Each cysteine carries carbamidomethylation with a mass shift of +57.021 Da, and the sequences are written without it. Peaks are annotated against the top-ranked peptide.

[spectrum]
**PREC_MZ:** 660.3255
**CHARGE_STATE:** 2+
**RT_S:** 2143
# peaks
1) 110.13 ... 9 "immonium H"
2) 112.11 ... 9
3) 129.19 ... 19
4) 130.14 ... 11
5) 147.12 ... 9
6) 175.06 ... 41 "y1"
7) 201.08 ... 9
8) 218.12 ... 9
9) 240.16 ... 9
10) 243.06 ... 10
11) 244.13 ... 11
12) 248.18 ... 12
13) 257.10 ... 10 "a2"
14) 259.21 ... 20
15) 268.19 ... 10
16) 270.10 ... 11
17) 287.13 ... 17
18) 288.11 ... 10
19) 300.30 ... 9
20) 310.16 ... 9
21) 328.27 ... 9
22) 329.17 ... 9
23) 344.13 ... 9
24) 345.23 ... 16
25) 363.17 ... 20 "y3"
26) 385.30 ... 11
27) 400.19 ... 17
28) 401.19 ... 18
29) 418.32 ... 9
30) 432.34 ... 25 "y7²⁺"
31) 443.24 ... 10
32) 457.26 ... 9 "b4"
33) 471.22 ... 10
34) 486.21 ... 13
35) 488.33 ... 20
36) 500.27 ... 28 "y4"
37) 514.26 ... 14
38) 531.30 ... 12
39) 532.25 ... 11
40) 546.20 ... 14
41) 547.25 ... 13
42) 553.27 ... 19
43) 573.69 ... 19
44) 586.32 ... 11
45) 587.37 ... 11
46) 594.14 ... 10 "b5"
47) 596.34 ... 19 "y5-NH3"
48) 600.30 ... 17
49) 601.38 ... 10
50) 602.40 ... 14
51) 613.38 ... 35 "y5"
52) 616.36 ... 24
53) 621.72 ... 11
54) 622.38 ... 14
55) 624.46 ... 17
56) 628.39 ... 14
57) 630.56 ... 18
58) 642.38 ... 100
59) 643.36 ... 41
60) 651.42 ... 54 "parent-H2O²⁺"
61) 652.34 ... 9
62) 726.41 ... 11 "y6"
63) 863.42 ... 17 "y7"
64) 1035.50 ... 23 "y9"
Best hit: [Acetyl]-NQGDHLLHSTR (prob. 0.85)
PTMs: acetylation on the N-terminus | Calculated monoisotopic mass: 1318.6378 Da | Bonds covered: 7 of 10 | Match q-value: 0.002 | Observed mass: 1318.636 Da

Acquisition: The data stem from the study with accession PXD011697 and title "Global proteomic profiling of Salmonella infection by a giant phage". Sample origin: Salmonella phage SPN3US. Sample details: material: cells; medium: M9CA medium with glucose. Protease for the digest: trypsin. Spectrometer: Orbitrap Fusion Lumos. Expect fragment mass errors of up to 0.5 m/z.